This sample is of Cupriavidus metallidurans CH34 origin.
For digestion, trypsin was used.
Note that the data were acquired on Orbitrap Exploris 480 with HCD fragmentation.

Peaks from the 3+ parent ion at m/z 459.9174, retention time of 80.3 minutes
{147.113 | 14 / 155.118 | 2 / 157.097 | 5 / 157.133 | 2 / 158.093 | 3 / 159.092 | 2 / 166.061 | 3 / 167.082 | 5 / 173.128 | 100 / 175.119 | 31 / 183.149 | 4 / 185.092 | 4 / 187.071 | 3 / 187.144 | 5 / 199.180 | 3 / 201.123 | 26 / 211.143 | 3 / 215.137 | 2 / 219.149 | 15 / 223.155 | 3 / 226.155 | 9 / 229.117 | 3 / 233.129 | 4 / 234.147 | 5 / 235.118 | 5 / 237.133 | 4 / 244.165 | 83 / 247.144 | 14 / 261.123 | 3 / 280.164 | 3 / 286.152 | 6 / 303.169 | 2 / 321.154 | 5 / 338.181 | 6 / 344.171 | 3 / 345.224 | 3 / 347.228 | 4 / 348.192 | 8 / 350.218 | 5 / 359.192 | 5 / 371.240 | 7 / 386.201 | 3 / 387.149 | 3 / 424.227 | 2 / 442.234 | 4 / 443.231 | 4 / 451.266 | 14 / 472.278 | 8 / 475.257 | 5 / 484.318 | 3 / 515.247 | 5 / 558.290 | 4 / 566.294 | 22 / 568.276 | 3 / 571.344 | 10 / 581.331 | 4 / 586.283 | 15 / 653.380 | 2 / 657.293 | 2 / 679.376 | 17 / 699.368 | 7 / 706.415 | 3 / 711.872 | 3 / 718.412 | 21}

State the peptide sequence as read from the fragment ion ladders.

The precursor at m/z 459.9174 with charge 3+ has a neutral mass of 1376.730 Da.

Reading the y ions from the C-terminus, with water plus a proton (19.018) as the start:
y1 175.119: +156.101 = R
y2 338.181: +163.062 = Y
y3 451.266: +113.085 = L/I
y4 566.294: +115.028 = D
y5 679.376: +113.082 = L/I
What is left from the last y ion to MH+: 698.36 = a gap, not read here

From the N-terminus, the b series, with one proton (1.007) as its origin:
b? 386.201: +385.194 = a gap, not read here
b? 515.247: +129.046 = E
b? 586.283: +71.036 = A
b? 699.368: +113.085 = L/I

Putting the steps together: [385.194 Da]EALLDLYR. This is not a full sequence. Read L as L or I.

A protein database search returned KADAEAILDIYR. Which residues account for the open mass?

Gap 385.194 -> KADA (385.196)
Total: 1376.730 Da calculated, 1376.730 Da from the precursor.

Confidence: almost certain, 99%
Peaks accounted for: y1-NH3+ = 158.093; y1+ = 175.119; b4-NH3++ = 185.092; y2-NH3+ = 321.154; y2+ = 338.181; b4+ = 386.201; int ADAE = 387.149; y3+ = 451.266; b5+ = 515.247; a6+ = 558.290; y4+ = 566.294; b6-H2O+ = 568.276; b6+ = 586.283; y5+ = 679.376; b7+ = 699.368
Probable second peptide in the scan: SLFVIDPK (2+, m/z 459.77): y1+ = 147.113; b2+ = 201.123; y2+ = 244.165; b3+ = 348.192; y3+ = 359.192; y4+ = 472.278; y5+ = 571.344; y6+ = 718.412